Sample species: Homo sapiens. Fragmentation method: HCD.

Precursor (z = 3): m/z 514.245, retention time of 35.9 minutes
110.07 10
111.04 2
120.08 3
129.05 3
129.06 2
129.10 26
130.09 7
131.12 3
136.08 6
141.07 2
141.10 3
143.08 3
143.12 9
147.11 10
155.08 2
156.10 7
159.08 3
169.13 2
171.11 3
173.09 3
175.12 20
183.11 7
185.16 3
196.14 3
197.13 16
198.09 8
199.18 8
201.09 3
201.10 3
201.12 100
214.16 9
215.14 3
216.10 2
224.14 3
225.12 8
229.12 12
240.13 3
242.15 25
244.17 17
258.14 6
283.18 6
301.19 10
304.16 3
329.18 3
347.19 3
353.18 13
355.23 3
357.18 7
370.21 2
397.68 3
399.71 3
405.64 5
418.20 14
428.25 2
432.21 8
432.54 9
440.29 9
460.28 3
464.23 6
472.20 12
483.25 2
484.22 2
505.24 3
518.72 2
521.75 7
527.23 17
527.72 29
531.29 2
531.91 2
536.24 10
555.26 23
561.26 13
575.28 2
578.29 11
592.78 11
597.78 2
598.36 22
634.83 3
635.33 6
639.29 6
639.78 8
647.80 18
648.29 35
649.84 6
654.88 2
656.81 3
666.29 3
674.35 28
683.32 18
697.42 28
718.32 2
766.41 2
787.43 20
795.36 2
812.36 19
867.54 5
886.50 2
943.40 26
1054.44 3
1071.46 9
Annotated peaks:
ion	m/z
y1 +R	175.12
y2 +E	304.16
y3 +N	418.20
y4 +H	555.26
y5 +Q	683.32
y6 +E	812.36
y7 +M	943.40
y7^2	472.20
y8 +Q	1071.46
y8^2	536.24
y9^2 +L	592.78
y10^2 +Q	656.81
b2 +DI	229.12
b3 +Q	357.18
y5-NH3	666.29
y6-H2O^2	397.68
y8-NH3	1054.44
y8-H2O^2	527.23
y8-NH3^2	527.72
y10-H2O^2	647.80
y10-NH3^2	648.29
a2	201.12
a3	329.18
internal IQ-CO	214.16
internal IQ	242.15
internal IQL	355.23
internal QLQ	370.21
Imm-H	110.07
Match: DIQLQMEQHNER (near certain, 99%)
Modified residues: none
Elemental formula: C62H101N21O23S
Explained intensity: 49%
Backbone bonds with an ion: 10 of 11